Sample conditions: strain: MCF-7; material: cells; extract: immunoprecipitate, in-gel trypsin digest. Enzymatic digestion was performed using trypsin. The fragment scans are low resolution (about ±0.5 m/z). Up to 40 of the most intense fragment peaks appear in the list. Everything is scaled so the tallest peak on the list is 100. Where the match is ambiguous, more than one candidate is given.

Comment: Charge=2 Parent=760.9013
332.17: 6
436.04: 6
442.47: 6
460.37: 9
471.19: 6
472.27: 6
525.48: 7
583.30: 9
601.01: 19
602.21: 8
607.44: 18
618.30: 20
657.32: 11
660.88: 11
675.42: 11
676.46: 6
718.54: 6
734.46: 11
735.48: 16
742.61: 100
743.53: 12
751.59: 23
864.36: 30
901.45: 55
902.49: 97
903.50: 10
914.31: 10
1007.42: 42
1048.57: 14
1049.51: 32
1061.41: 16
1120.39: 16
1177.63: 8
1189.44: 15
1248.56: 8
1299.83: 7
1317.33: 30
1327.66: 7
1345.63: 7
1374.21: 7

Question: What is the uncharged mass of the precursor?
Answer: 1519.788 Da, found by subtracting 1.00728 from the m/z and multiplying the difference by 2.

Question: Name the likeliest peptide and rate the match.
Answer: ISSLLE[Methyl]EQFQQGK, probable, 90%

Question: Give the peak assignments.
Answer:
332.17: y3 +QGK
460.37: y4 +Q
607.44: y5 +F
735.48: y6 +Q
864.36: y7 +E
1007.42: y8 +E[Methyl]
1120.39: y9 +L
660.88: y11++ +SL
657.32: b6
914.31: b8 +EQ
1061.41: b9 +F
1189.44: b10 +Q
1317.33: b11 +Q
1299.83: b11-H2O
751.59: precursor-H2O++

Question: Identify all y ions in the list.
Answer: y3, y4, y5, y6, y7, y8, y9 and y11.

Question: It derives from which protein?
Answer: Small ribosomal subunit protein eS8 (RPS8, P62241), residues 158 to 170.